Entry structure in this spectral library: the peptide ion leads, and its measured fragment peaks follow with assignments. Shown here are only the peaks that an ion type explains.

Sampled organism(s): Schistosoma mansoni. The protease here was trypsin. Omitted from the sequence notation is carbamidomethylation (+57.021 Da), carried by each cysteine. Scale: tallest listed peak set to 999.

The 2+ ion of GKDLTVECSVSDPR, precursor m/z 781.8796
-----
m/z=157.108, abundance=10, annotation=y1-H2O
m/z=175.119, abundance=142, annotation=y1
m/z=186.124, abundance=45, annotation=b2
m/z=201.123, abundance=20, annotation=internal TV
m/z=254.162, abundance=10, annotation=y2-H2O
m/z=255.145, abundance=43, annotation=y2-NH3
m/z=272.172, abundance=999, annotation=y2
m/z=283.140, abundance=34, annotation=b3-H2O
m/z=301.151, abundance=74, annotation=b3
m/z=330.167, abundance=22, annotation=internal DLT
m/z=386.240, abundance=26, annotation=a4
m/z=414.235, abundance=31, annotation=b4
m/z=497.273, abundance=29, annotation=b5-H2O
m/z=515.284, abundance=12, annotation=b5
m/z=536.255, abundance=14, annotation=b10-H2O^2+
m/z=596.342, abundance=24, annotation=b6-H2O
m/z=614.352, abundance=20, annotation=b6
m/z=660.333, abundance=12, annotation=y6
m/z=820.360, abundance=41, annotation=y7
m/z=949.400, abundance=65, annotation=y8
m/z=990.463, abundance=10, annotation=b9
m/z=1048.478, abundance=52, annotation=y9
m/z=1089.519, abundance=16, annotation=b10
m/z=1149.526, abundance=72, annotation=y10
m/z=1262.601, abundance=11, annotation=y11
m/z=1291.587, abundance=84, annotation=b12
m/z=1377.627, abundance=15, annotation=y12
-----
Certainty: 99%